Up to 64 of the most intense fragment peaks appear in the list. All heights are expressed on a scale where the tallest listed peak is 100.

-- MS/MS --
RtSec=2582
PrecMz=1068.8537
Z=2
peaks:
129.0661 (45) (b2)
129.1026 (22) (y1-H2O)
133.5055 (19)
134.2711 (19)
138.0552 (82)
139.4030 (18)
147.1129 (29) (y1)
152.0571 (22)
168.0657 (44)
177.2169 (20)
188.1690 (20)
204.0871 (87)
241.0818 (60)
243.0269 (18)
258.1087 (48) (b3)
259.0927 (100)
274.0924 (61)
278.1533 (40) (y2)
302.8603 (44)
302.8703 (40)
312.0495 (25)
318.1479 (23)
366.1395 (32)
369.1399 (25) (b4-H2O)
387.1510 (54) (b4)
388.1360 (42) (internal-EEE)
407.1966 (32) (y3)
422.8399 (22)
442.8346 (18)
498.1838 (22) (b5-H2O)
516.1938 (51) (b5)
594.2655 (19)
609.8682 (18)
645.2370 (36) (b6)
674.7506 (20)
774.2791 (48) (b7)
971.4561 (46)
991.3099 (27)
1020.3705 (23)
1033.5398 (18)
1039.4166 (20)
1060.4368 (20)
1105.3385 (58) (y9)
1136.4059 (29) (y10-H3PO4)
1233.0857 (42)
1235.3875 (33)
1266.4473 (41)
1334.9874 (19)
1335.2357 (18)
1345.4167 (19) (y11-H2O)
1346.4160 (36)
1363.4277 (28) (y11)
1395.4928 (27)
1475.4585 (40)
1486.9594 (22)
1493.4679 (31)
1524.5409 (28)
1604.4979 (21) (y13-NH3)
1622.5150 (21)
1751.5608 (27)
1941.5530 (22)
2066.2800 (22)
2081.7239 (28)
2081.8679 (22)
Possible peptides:
- GAEEEEEEEDDDS[+79.9663]GEEMK [99%]
Formula: C78H118N19O47PS
Mass error: +2.0 ppm
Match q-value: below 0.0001
Protein: Dematin (DMTN, Q08495)
Position in protein: 214-231
Precursor neutral mass: 2135.693 Da
Stretches of unproven order: G1-A2, D10-E15

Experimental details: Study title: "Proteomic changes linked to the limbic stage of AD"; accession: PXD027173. The sample is from Homo sapiens. Experimental condition: material: brain tissue, entorhinal cortex; clinical group: Alzheimer's disease (Braak stage III-IV); extract: Fe(III)-IMAC phosphopeptide enrichment. The proteins were cleaved with trypsin. Spectra from Q Exactive HF, fragmentation method HCD.